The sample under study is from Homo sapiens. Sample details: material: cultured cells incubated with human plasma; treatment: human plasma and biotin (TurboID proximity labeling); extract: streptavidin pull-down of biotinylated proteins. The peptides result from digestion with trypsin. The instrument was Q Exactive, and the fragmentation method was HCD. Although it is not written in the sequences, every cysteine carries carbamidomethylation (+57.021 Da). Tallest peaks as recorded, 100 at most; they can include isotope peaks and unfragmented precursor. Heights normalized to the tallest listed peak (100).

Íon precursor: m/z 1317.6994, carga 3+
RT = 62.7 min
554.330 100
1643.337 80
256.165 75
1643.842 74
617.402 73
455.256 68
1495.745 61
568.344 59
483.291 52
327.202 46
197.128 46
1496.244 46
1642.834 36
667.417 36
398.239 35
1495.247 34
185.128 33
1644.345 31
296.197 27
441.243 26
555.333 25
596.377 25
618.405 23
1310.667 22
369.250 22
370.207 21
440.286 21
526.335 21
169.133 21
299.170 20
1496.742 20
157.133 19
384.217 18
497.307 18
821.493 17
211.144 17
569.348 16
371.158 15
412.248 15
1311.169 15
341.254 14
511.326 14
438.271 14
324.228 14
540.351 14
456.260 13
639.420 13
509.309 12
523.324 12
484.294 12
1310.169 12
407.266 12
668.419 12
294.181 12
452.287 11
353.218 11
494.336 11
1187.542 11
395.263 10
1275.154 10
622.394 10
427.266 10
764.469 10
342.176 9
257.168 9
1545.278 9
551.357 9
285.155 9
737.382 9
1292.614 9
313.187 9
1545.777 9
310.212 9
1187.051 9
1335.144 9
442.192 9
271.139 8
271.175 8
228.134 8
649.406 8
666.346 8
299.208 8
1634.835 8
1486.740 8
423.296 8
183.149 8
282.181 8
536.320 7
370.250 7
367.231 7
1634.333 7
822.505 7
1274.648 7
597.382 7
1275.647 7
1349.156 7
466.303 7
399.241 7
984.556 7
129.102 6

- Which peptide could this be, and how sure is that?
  {"AIAIAAGVPVVPGTDAPITSLHEAHEFSNTYGFPIIFK": "99%"}

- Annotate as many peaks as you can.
  y1-H2O at 129.102; a2 at 157.133; b2 at 185.128; internal-AGV at 228.134; b3 at 256.165; b3 13C at 257.168; internal-API at 282.181; y2 at 294.181; internal-VPV at 296.197; internal-AAGV at 299.170; internal-IAAG at 313.187; internal-PII at 324.228; internal-AIAA at 327.202; a4 at 341.254; internal-GVPV at 353.218; b4 at 369.250; b4 13C at 370.250; internal-PGTD at 371.158; internal-VPVV at 395.263; y3 at 407.266; b5 at 440.286; internal-PGTDA at 442.192; b6 at 511.326; a7 at 540.351; b7 at 568.344; b7 13C at 569.348; y5 at 617.402; y5 13C at 618.405; a8 at 639.420; b8-H2O at 649.406; b8 at 667.417; b8 13C at 668.419; b9 at 764.469; y7 at 821.493; y8 at 984.556; y22 2+ at 1274.648; y22 2+ 13C at 1275.154; y22 2+ 13C2 at 1275.647; y23 2+ at 1310.169; y23 2+ 13C at 1310.667; y23 2+ 13C2 at 1311.169; y27-NH3 2+ at 1486.740; y27 2+ at 1495.247; y27 2+ 13C at 1495.745; y27 2+ 13C2 at 1496.244; y27 2+ 13C3 at 1496.742; y30-NH3 2+ at 1634.333; y30-NH3 2+ 13C at 1634.835; y30 2+ at 1642.834; y30 2+ 13C at 1643.337; y30 2+ 13C2 at 1643.842; y30 2+ 13C3 at 1644.345

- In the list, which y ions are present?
  y2, y3, y5, y7, y8, y22, y23, y27 and y30.